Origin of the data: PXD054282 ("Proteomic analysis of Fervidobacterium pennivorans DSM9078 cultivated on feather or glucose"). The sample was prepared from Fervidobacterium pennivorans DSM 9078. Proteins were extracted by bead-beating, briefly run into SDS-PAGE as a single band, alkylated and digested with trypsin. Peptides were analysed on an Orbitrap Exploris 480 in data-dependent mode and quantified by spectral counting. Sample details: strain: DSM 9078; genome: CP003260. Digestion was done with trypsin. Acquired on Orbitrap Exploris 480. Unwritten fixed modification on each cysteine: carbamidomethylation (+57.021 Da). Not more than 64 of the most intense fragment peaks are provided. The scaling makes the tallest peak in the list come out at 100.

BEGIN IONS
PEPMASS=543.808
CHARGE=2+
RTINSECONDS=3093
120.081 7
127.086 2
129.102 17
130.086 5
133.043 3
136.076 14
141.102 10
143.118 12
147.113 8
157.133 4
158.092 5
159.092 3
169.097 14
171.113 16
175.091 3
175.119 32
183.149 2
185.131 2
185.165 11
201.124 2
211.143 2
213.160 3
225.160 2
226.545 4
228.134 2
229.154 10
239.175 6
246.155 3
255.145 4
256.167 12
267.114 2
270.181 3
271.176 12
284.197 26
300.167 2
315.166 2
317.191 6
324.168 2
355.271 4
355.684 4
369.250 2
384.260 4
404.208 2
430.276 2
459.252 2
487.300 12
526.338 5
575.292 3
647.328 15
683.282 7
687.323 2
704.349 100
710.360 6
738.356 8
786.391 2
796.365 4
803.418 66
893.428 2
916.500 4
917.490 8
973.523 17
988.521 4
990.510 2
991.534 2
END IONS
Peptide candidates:
* LGIVGCGIAAR (0.99)
Chemical formula: C46H83N15O13S
Share of listed intensity explained: 63%
Measured neutral mass: 1085.601 Da
Peak assignments:
704.349 y7
803.418 y8
175.119 y1
284.197 b3
973.523 y10
171.113 b2
647.328 y6
487.300 y5
143.118 a2
256.167 int IAA
185.165 int IV-CO
317.191 y3
158.092 y1-NH3
916.500 y9
213.160 int IV
133.043 immonium C(cam)
270.181 int GIV
246.155 y2
687.323 y7-NH3
300.167 y3-NH3
324.168 y6^2
786.391 y8-NH3
430.276 y4